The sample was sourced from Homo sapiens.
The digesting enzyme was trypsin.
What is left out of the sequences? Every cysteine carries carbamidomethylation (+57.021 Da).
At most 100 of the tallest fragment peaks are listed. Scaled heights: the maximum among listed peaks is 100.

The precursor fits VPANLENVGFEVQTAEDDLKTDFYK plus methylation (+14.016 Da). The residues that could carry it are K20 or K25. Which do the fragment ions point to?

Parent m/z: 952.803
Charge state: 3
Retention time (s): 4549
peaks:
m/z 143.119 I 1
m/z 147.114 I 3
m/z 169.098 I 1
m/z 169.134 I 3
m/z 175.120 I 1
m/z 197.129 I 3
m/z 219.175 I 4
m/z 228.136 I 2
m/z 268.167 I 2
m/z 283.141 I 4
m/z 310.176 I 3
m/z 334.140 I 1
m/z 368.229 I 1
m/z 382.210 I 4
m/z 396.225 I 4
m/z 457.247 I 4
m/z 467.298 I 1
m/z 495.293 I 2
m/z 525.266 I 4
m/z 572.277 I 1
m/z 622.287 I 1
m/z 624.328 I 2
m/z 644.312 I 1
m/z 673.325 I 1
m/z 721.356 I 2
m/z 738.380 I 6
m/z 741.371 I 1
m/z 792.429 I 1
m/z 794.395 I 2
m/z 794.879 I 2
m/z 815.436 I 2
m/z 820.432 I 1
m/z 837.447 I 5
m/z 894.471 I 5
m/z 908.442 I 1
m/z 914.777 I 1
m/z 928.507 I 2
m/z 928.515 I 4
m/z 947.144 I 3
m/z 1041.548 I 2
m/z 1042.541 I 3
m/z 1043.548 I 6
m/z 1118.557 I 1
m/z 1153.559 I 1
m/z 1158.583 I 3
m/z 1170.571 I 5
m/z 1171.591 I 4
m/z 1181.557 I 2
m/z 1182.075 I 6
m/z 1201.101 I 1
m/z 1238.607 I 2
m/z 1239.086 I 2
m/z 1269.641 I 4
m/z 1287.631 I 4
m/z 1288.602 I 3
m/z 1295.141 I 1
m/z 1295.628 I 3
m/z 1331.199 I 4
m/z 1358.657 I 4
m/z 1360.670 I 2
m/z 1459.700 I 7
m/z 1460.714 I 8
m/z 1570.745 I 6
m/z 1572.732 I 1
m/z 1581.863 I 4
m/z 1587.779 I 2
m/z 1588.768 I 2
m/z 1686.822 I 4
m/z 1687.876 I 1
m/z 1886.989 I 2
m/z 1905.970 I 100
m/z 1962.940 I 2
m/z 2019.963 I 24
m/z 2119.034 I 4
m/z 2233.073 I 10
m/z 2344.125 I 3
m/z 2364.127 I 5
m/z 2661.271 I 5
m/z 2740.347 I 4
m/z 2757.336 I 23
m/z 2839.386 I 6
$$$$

When tested against y1 at 147.114, y2 at 310.176 and y3 at 457.247, the placement at K20 holds and the placement at K25 does not. K20 carries the modification: VPANLENVGFEVQTAEDDLK(me)TDFYK.

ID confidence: very likely, 90%
Fragment annotation: 147.114 y1, 169.098 int PA, 169.134 a2, 197.129 b2, 228.136 int NL, 268.167 b3, 283.141 int PAN, 310.176 y2, 334.140 int GFE, 382.210 b4, 396.225 int PANL, 457.247 y3, 467.298 a5, 495.293 b5, 525.266 int PANLE, 572.277 y4, 624.328 b6, 644.312 y10++, 673.325 y5, 721.356 b7-NH3, 738.380 b7, 794.395 y13++, 815.436 y6, 820.432 b8-NH3, 837.447 b8, 894.471 b9, 908.442 y15++, 928.515 y7, 947.144 prec-NH3+++, 1041.548 b10, 1043.548 y8, 1153.559 b11-NH3, 1158.583 y9, 1170.571 b11, 1181.557 y20++, 1269.641 b12, 1287.631 y10, 1295.141 y22++, 1358.657 y11, 1459.700 y12, 1460.714 y12 isotope, 1570.745 y13-NH3, 1587.779 y13, 1686.822 y14, 1962.940 y16, 2019.963 y17, 2119.034 y18, 2233.073 y19, 2344.125 y20-H2O, 2740.347 y24-NH3, 2757.336 y24